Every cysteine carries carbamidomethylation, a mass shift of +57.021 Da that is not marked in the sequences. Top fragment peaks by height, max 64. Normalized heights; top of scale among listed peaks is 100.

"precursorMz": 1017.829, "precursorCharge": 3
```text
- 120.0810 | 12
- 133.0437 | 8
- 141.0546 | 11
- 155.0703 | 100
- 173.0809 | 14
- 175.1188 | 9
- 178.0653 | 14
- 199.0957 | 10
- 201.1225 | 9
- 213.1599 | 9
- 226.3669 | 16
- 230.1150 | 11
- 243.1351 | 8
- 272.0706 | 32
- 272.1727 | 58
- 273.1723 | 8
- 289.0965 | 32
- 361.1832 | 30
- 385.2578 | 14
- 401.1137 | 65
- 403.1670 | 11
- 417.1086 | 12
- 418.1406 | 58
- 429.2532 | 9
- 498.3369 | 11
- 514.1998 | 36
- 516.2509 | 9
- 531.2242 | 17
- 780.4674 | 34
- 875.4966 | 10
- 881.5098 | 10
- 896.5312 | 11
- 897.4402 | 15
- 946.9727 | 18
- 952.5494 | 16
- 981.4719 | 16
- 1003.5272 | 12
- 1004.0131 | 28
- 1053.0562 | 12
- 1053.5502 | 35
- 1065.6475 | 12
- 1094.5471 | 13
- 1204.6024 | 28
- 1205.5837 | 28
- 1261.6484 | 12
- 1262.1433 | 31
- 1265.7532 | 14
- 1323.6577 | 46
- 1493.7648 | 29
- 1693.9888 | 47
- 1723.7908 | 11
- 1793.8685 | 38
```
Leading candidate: CQELIDGMVLVANDGISAAIKDVYDEGR (prob. 0.99)
Modifications: only the fixed ones; Calculated monoisotopic mass: 3050.4689 Da; Intensity explained: 49%; Bond coverage: 14 of 27; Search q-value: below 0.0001; Protein match: Threonine dehydratase 2 biosynthetic, chloroplastic (TD2, P25306); Position in protein: 336-363; Organism: Solanum lycopersicum
Peak annotations: a1+ (133.04), y1+ (175.12), int. IS (201.12), int. VL (213.16), int. SAA (230.12), int. EL (243.14), b2-NH3+ (272.07), b2+ (289.10), y3+ (361.18), b3-NH3+ (401.11), int. DGMV (403.17), b3+ (418.14), b4-NH3+ (514.20), b4+ (531.22), y17++ (897.44), y18++ (946.97), y8+ (981.47), y19++ (1003.53), y20++ (1053.06), y9+ (1094.55), y23++ (1204.60), y12+ (1323.66), y14+ (1493.76), y17+ (1793.87)

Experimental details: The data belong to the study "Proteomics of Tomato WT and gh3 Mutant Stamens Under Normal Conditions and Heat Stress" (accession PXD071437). The biological source of the sample is Solanum lycopersicum. Sample details: strain: Micro-Tom; material: stamens from 10 mm floral buds. Proteins were proteolysed with trypsin. The instrument in this experiment was Q Exactive.